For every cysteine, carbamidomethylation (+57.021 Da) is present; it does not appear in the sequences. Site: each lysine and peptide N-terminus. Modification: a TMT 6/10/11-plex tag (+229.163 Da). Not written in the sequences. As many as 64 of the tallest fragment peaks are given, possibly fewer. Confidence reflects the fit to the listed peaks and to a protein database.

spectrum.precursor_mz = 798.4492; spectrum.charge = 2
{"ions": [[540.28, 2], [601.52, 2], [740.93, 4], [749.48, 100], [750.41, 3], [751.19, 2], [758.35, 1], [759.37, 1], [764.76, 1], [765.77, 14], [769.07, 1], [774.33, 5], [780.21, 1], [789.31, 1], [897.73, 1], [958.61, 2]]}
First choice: QLS[+79.9663]KPLSER (0.90)
PTMs: phosphorylation on S3
Chemical formula: C61[13C]8H121N16[15N]2O22P
Theoretical neutral mass: 1594.8850 Da
Share of listed intensity explained: 76%
Protein match: Phosphofurin acidic cluster sorting protein 1 (Pacs1, Q8K212)
Location: 515-523
Species: Mus musculus
Residues whose order the peaks leave open: Q1-S3, P5-R9
Peak annotations: 540.28 is b3-H3PO4 | 601.52 is y5 | 749.48 is p-H3PO4++ | 897.73 is b4-H3PO4 | 958.61 is y6

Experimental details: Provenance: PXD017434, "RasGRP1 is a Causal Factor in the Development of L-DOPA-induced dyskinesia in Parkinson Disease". Organism of origin: Mus musculus. Sample conditions: material: striatum; treatment: L-DOPA; extract: phosphopeptide enrichment (Fe-NTA). Proteolysis: trypsin. Fragmentation was carried out by CID, with Orbitrap Fusion as the instrument. Fragment masses are of low resolution, good to about 0.5 m/z.